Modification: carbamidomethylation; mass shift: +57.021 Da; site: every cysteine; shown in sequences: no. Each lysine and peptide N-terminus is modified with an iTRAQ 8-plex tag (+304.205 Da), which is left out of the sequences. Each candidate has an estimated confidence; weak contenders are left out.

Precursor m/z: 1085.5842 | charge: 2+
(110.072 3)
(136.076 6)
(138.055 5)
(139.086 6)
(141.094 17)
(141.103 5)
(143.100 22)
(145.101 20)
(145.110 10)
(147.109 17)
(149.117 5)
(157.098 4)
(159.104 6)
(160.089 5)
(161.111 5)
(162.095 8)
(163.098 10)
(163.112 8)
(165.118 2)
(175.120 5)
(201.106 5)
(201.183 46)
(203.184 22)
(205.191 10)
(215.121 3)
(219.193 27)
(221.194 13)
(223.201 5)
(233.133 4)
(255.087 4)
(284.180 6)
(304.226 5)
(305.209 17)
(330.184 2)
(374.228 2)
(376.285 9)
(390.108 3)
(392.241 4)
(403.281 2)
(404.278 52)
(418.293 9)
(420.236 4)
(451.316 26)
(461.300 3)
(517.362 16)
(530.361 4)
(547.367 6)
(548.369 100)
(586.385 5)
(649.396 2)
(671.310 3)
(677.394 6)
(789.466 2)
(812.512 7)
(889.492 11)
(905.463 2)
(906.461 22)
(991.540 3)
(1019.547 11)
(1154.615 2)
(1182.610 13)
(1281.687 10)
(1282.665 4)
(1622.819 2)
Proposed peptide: VLCGGDIYVPEDPK
Confidence: 0.99
Next best: -
Modified residues: only the fixed ones
Matched intensity: 46%
Protein: 4-trimethylaminobutyraldehyde dehydrogenase (ALDH9A1, P49189)
Order taken from the database: G4-D6, P10-D12
Peak annotations: 548.369 y2, 404.278 b1, 451.316 y1, 906.461 b6, 305.209 cleaved tag, 517.362 b2, 1182.610 b8, 1019.547 b7, 889.492 y5, 1281.687 b9, 376.285 a1, 136.076 Y immonium, 677.394 b3, 530.361 y2-H2O, 390.108 int. CGGD, 1622.819 b12, 1154.615 a8, 649.396 a3

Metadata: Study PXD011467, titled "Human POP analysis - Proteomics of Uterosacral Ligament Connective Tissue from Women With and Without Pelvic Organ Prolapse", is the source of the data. Origin (species): Homo sapiens. Experimental condition: material: uterosacral ligament connective tissue. Enzyme used for proteolysis: trypsin. The instrument was Q Exactive.